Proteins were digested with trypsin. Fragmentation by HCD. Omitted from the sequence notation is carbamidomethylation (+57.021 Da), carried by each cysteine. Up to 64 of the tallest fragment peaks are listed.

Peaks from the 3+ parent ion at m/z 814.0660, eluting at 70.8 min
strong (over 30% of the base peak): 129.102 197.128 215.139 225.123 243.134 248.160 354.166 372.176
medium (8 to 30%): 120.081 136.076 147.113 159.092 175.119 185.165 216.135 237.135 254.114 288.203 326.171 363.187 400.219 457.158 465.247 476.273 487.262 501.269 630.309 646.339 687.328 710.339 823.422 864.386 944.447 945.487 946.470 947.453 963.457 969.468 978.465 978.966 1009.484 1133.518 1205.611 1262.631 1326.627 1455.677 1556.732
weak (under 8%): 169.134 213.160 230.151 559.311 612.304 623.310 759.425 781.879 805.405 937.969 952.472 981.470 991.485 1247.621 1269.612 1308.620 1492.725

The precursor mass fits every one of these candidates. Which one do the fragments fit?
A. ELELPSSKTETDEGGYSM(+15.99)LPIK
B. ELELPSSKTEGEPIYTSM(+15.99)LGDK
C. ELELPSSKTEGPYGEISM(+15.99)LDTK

Answer: C

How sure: 0.99
Explained peaks:
a2 215.139
b2 243.134
b3 372.176
b2-18 225.123
y1-18 129.102
b3-18 354.166
y2 248.160
int. PSSK 400.219
y6 710.339
y18-64^2 946.470
y12 1326.627
y9 1009.484
int. SK 216.135
int. PSSKTE 630.309
y12-64 1262.631
y9-64 945.487
y6-64 646.339
y1 147.113
y7 823.422
y3 363.187
Imm-Y 136.076
y18^2 978.465
y14 1556.732
y4 476.273
y13 1455.677
y18-18^2 969.468
int. PSSKT 501.269
y11-64 1205.611
y2-18 230.151
y11 1269.612
y14-64 1492.725
y5 623.310
y8 952.472
y7-64 759.425
y5-64 559.311
y9-18 991.485
y7-18 805.405
y12-18 1308.620